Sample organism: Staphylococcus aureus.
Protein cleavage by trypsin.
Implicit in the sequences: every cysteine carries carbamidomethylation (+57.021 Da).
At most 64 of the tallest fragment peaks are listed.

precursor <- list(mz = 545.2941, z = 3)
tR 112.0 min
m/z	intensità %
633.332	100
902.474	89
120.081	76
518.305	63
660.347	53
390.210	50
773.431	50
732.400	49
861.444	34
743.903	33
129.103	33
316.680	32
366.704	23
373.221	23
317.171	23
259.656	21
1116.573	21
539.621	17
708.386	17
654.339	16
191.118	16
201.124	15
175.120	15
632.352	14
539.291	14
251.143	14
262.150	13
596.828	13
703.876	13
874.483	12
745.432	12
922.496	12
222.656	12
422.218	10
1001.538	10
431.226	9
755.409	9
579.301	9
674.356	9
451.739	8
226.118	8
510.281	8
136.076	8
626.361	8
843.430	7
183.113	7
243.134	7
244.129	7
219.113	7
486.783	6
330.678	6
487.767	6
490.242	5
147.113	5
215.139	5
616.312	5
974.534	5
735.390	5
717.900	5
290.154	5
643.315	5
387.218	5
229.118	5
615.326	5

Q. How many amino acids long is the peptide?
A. It contains 14 residues.

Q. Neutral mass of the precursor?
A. Result 1632.860 Da; calc: (m/z − 1.00728) × 3.

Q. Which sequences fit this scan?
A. FADRGLLEVDKQSR
Posterior probability: 0.99

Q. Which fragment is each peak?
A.
m/z 633.33: y5
m/z 902.47: b8
m/z 120.08: Imm-F
m/z 518.31: y4
m/z 660.35: b6
m/z 390.21: y3
m/z 773.43: b7
m/z 732.40: y6
m/z 861.44: y7
m/z 743.90: y13++
m/z 366.70: y6++
m/z 317.17: y5++
m/z 259.66: y4++
m/z 1116.57: b10
m/z 539.62: p-NH3+++
m/z 708.39: y12++
m/z 191.12: a2
m/z 201.12: int(EV-CO)
m/z 175.12: y1
m/z 632.35: a6
m/z 539.29: p-H2O+++
m/z 251.14: y4-NH3++
m/z 262.15: y2
m/z 874.48: a8
m/z 745.43: a7
m/z 422.22: y7-H2O++
m/z 1001.54: b9
m/z 431.23: y7++
m/z 451.74: b8++
m/z 843.43: y7-H2O
m/z 243.13: int(LE)
m/z 244.13: int(DK)
m/z 219.11: b2
m/z 330.68: b6++
m/z 487.77: y8++
m/z 490.24: b4
m/z 215.14: int(LE-CO)
m/z 616.31: y5-NH3
m/z 974.53: y8
m/z 735.39: y13-NH3++
m/z 643.32: b6-NH3
m/z 387.22: b7++
m/z 229.12: int(EV)
m/z 615.33: y5-H2O

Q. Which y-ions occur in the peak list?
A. y1, y2, y3, y4, y5, y6, y7, y8, y12 and y13.

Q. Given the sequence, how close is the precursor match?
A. Theory gives m/z 545.2934; the error is then +1.3 ppm.